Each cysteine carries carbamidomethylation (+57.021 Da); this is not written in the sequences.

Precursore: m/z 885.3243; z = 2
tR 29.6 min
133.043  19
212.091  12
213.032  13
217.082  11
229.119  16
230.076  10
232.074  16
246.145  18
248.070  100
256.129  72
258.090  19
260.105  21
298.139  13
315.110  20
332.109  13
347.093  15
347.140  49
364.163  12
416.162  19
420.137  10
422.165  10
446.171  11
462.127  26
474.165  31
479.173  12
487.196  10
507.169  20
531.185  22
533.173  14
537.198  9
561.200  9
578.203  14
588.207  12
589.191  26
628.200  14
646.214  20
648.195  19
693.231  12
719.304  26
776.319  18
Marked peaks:
246.145: y(2)
719.304: y(6)
776.319: y(7)
248.070: b(2)
347.140: b(3)
507.169: b(4)
578.203: b(5)
693.231: b(6)
229.119: y(2)-NH3
479.173: a(4)
315.110: GPC internal
416.162: GPCT internal
420.137: CVC internal
446.171: VCAD internal
462.127: CADD internal
474.165: PCTD internal
588.207: PCTDN internal
133.043: imm. C(cam)
Candidate: SCVCADDADGPCTDNL
Probability correct: 99%
Modified residues: only the fixed ones; Chemical formula: C66H104N20O31S3; Calculated mass: 1768.6339 Da; Error: +0.1 ppm; Bonds covered: 8 of 15; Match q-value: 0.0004; Protein's organism: Apis mellifera; Order not fixed by the main ion series: S1-C2, D7-D9, P11-D14, N15-L16

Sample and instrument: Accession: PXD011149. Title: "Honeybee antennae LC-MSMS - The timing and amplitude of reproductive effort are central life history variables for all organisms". The specimen is from Apis mellifera. Proteins were subjected to digestion with trypsin. Acquisition was done on Q Exactive.